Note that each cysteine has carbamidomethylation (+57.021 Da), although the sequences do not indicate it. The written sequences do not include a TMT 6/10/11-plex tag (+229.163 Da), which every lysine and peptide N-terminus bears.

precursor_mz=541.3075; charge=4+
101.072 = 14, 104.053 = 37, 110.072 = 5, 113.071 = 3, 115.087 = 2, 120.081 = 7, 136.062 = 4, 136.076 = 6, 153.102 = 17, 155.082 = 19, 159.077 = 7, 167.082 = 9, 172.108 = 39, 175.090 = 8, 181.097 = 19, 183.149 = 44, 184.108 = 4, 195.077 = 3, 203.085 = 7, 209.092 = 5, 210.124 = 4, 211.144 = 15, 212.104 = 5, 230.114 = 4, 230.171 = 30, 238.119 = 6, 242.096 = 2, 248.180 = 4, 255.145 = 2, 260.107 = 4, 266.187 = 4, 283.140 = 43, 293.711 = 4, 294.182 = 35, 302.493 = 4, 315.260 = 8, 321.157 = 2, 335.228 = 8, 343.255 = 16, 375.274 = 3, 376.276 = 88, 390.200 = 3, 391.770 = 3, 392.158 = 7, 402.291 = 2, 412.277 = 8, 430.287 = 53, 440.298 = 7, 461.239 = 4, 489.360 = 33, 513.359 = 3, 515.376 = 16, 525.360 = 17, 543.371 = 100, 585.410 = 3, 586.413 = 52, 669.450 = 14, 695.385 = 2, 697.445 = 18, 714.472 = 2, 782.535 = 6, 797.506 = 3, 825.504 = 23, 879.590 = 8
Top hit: ISLPGQMAGTPIT[+79.9663]PLK
P(correct): 99%
Next best: -
PTMs: phosphorylation on T13
Chemical formula: C89[13C]8H167N20[15N]2O28PS
Share of listed intensity explained: 78%
Precursor neutral mass: 2161.201 Da
Order not shown by the fragments: P4-G5, M7-T13
Marked peaks: 376.276 y1 +K, 489.360 y2 +L, 586.413 y3 +P, 293.711 y3^2, 343.255 b1 +I, 430.287 b2 +S, 543.371 b3 +L, 697.445 b5 +PG, 825.504 b6 +Q, 669.450 y4-98, 335.228 y4-98^2, 782.535 y5-98, 391.770 y5-98^2, 879.590 y6-98, 440.298 y6-98^2, 412.277 b2-18, 525.360 b3-18, 315.260 a1, 402.291 a2, 515.376 a3, 797.506 a6, 155.082 internal PG, 159.077 internal GT, 175.090 internal MA-28, 183.149 internal LP-28, 203.085 internal MA, 211.144 internal LP, 212.104 internal AGT-18, 230.114 internal AGT, 260.107 internal QM, 283.140 internal PGQ, 392.158 internal PIT[+79.9663], 101.072 imm. Q, 104.053 imm. M, 230.171 cleaved tag

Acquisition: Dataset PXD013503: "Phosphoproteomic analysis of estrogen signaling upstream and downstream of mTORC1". The biological source of the sample is Homo sapiens. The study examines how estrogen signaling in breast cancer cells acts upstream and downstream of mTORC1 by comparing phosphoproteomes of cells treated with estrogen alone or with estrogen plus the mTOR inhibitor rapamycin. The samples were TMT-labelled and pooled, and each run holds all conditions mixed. Sample details: strain: MCF-7; material: cells; mixed conditions: estrogen; estrogen plus rapamycin. MS instrument: Q Exactive.